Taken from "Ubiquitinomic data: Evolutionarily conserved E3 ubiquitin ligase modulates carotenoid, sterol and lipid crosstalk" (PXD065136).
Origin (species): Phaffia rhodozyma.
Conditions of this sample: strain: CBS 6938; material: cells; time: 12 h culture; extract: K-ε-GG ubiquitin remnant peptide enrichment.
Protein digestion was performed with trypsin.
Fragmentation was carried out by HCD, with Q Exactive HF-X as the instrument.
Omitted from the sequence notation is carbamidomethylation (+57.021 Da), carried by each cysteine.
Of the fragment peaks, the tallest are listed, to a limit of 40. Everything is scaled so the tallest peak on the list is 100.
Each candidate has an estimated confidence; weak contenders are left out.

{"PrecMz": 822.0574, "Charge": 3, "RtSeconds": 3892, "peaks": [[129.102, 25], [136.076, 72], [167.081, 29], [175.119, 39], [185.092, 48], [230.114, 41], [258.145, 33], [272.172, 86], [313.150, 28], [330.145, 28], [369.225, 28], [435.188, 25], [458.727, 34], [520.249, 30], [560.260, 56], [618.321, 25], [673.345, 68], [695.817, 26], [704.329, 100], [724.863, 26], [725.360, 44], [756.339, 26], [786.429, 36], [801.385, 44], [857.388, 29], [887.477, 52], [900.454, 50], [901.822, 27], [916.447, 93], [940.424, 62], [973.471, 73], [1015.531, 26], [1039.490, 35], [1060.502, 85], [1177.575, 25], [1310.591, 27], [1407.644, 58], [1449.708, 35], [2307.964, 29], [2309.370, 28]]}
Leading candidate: TPTAEELDTVPSYSGPSNSSTAPR
Certainty: probable
PTMs: none
Error: +4.1 ppm
Matched intensity: 57%
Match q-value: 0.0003
Protein's organism: Phaffia rhodozyma
Fragment assignments:
y1+	175.119
y2+	272.172
y6+	618.321
y9+	916.447
y9++	458.727
y10+	973.471
y11+	1060.502
y13+	1310.591
y14+	1407.644
y14++	704.329
b8+	857.388
y8-H2O+	801.385
y14-NH3++	695.817
b9-H2O+	940.424
b10-H2O+	1039.490
PS-H2O internal	167.081
PS internal	185.092
PSYS internal	435.188
imm Y	136.076